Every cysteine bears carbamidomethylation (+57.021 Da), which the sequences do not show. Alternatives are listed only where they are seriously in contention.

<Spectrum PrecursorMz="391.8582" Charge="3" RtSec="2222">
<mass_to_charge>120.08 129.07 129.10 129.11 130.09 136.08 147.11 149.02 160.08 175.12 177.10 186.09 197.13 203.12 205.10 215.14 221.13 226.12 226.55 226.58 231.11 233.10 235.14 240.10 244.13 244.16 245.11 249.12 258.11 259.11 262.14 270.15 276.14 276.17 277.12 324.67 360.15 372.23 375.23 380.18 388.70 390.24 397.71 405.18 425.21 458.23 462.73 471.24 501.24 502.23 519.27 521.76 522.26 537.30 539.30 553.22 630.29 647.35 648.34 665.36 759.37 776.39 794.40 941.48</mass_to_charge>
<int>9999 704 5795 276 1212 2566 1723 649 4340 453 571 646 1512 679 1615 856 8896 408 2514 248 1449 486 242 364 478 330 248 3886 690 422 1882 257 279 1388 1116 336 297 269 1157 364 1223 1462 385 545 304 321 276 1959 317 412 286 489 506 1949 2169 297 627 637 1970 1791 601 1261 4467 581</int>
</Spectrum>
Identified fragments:
147.11: y1
262.14: y2
390.24: y3
537.30: y4
665.36: y5
794.40: y6
397.71: y6++
941.48: y7
471.24: y7++
521.76: y8++
233.10: b2
129.10: y1-H2O
130.09: y1-NH3
244.13: y2-H2O
245.11: y2-NH3
372.23: y3-H2O
647.35: y5-H2O
648.34: y5-NH3
324.67: y5-NH3++
776.39: y6-H2O
388.70: y6-H2O++
462.73: y7-NH3++
205.10: a2
221.13: int(TF-CO)
231.11: int(TF-H2O)
240.10: int(EQ-H2O)
249.12: int(TF)
258.11: int(EQ)
259.11: int(FE-H2O)
276.17: int(FK)
277.12: int(FE)
405.18: int(FEQ)
120.08: immonium F
522.26: y8++ iso1
Possible sequences: {"MTFEQFKDK": "99%"}
Calculated monoisotopic mass: 1172.5536 Da | Bonds covered: 8 of 8 | Protein's organism: Fervidobacterium pennivorans | Neutral mass: 1172.553 Da | Order not shown by the fragments: none

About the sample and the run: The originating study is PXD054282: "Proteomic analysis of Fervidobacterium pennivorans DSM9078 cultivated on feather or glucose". The sample is from Fervidobacterium pennivorans DSM 9078. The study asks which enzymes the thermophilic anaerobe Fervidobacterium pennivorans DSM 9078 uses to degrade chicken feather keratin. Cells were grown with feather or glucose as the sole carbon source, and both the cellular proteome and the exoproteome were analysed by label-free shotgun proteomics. Sample details: strain: DSM 9078; genome: CP003260. Proteins were subjected to digestion with trypsin. Measurements were performed with Orbitrap Exploris 480 as the instrument.